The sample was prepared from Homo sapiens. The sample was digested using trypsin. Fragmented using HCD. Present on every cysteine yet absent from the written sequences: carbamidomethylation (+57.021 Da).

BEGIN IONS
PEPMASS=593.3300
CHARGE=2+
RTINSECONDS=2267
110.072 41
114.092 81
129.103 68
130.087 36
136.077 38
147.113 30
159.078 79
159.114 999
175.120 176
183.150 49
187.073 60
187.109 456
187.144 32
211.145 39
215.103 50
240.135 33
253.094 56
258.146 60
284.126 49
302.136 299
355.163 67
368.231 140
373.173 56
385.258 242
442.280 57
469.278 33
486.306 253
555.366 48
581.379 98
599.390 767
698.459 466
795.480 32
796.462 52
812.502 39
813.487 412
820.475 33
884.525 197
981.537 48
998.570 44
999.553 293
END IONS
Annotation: y1 at 175.120 | y3 at 385.258 | y4 at 486.306 | y5 at 599.390 | y6 at 698.459 | y7 at 813.487 | y8 at 884.525 | y9 at 999.553 | b2 at 187.109 | b3 at 302.136 | b4 at 373.173 | y3-NH3 at 368.231 | y4-NH3 at 469.278 | y5-H2O at 581.379 | y7-H2O at 795.480 | y7-NH3 at 796.462 | y9-H2O at 981.537 | b3-H2O at 284.126 | b4-H2O at 355.163 | a2 at 159.114 | internal DA-CO at 159.078 | internal PI-CO at 183.150 | internal DA at 187.073 | internal PI at 211.145 | internal VD at 215.103
Shortlist:
1. SVDAN(+0.98)VLTPIR [0.99]
Formula: C51H88N14O18
Monoisotopic mass: 1184.6401 Da
Mass error: +4.5 ppm
Explained intensity: 89%
Protein: Podocan (PODN, Q7Z5L7)
Location: 323-333
Residues the ladder does not order: S1-V2, P9-I10